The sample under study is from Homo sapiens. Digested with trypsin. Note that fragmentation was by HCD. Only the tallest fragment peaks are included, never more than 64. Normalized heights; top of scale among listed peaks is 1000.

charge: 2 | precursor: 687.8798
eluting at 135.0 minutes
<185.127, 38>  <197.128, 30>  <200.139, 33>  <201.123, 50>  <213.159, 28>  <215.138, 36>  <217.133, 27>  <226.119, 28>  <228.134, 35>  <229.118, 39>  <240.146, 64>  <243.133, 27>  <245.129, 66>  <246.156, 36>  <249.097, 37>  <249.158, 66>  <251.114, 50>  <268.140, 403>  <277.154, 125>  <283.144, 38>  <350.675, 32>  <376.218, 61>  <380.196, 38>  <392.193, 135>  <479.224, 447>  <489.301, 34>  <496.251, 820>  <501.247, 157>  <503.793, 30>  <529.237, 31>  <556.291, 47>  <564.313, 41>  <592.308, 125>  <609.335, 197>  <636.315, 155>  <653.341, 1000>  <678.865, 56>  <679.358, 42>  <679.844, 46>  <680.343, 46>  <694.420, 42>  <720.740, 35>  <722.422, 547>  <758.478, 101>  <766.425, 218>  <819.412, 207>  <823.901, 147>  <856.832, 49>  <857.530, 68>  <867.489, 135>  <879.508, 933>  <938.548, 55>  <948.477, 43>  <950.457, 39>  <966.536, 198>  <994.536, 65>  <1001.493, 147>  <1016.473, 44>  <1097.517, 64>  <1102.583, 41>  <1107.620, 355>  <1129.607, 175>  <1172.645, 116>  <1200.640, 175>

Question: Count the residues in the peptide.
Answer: Residue count: 11.

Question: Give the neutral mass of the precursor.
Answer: The neutral mass is 1373.745 Da, from (m/z − 1.00728) × 2.

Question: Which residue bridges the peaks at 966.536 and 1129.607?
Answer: Gap 163.071: tyrosine (Y), residue mass 163.063.

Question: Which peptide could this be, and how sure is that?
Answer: (pyro)-QRLDLLPFYAR (high, 99%)

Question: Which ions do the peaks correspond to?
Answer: 201.123 = internal LD-28 | 217.133 = internal PF-28 | 229.118 = internal LD | 240.146 = a2 | 245.129 = internal PF | 246.156 = y2 | 251.114 = b2-17 | 268.140 = b2 | 392.193 = y3-17 | 479.224 = b4-17 | 496.251 = b4 | 556.291 = y4 | 592.308 = b5-17 | 609.335 = b5 | 636.315 = y5-17 | 653.341 = y5 | 694.420 = a6 | 722.422 = b6 | 766.425 = y6 | 879.508 = y7 | 938.548 = a8 | 966.536 = b8 | 994.536 = y8 | 1107.620 = y9 | 1129.607 = b9 | 1172.645 = a10 | 1200.640 = b10